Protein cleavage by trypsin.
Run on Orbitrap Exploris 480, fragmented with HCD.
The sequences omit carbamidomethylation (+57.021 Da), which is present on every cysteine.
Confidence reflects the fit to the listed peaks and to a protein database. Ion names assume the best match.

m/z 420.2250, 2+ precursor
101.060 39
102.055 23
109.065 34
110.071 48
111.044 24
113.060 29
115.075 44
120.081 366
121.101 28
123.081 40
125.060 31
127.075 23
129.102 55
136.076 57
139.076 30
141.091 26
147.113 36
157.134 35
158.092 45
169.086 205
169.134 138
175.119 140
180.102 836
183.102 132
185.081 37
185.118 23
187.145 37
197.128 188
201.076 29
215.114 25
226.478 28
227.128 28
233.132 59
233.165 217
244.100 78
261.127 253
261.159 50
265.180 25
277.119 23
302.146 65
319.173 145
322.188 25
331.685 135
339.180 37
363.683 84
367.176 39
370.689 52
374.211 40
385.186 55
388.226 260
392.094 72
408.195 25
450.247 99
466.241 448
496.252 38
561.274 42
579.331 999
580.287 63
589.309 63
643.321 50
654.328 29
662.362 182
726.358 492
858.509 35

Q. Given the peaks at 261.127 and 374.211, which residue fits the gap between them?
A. Observed difference: 113.084. Matching residue: leucine or isoleucine (L/I). Residue mass: 113.084.

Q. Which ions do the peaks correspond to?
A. 726.358: y6, 466.241: y4, 120.081: imm. F, 388.226: p-CH4SO 2+, 261.127: b2, 233.165: internal LF-CO, 197.128: b2-CH4SO, 662.362: y6-CH4SO, 319.173: y3, 175.119: y1, 331.685: y6-CH4SO 2+, 363.683: y6 2+, 302.146: y3-NH3, 233.132: a2, 261.159: internal LF, 158.092: y1-NH3, 374.211: b3, 408.195: internal M[Oxidation]LF, 215.114: y2-NH3

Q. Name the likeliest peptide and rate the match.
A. LM[Oxidation]LFSGR
Match confidence: near certain

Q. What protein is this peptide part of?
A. Ribose-phosphate pyrophosphokinase (prs, A0A2A2UD65, Streptomyces albidoflavus), residues 12 to 18.

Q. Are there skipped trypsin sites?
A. Missed cleavages: none.